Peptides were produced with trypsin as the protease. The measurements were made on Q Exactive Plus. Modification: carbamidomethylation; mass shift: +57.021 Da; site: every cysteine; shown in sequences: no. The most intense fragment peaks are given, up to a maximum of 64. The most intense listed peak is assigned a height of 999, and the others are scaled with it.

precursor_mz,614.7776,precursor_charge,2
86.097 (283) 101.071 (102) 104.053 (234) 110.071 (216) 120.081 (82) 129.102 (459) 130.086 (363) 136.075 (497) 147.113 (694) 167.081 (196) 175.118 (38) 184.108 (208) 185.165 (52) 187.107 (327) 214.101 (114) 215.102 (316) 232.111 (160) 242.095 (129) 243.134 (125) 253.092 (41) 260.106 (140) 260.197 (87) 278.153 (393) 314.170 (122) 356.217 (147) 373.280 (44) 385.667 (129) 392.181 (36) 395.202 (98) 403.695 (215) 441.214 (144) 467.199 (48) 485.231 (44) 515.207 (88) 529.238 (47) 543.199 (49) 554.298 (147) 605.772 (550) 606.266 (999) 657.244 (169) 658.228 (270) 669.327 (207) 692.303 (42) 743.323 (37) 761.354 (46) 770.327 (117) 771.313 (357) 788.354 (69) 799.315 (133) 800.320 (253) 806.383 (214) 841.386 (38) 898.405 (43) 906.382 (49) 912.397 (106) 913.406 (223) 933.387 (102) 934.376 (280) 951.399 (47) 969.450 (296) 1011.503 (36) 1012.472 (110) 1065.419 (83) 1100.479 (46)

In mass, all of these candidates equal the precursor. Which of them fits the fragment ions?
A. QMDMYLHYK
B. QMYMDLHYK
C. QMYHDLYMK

QMYHDLYMK, labeled C.

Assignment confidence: confident, 99%
Annotation: 606.266 = prec-NH3++ | 147.113 = y1+ | 605.772 = prec-H2O++ | 136.075 = immonium Y | 129.102 = y1-H2O+ | 278.153 = y2+ | 130.086 = y1-NH3+ | 771.313 = b6-NH3+ | 969.450 = y7+ | 86.097 = immonium L/I | 934.376 = b7-NH3+ | 658.228 = b5-NH3+ | 104.053 = immonium M | 110.071 = immonium H | 403.695 = y6++ | 806.383 = y6+ | 669.327 = y5+ | 657.244 = b5-H2O+ | 232.111 = a2+ | 554.298 = y4+ | 441.214 = y3+ | 260.106 = b2+ | 242.095 = b2-H2O+ | 385.667 = b6-H2O++ | 770.327 = b6-H2O+ | 101.071 = a1+ | 933.387 = b7-H2O+ | 1065.419 = b8-NH3+ | 543.199 = b4-NH3+ | 467.199 = b7-H2O++ | 951.399 = b7+ | 529.238 = int. YHDL | 1100.479 = y8+ | 485.231 = y7++ | 253.092 = int. HD | 392.181 = int. DLY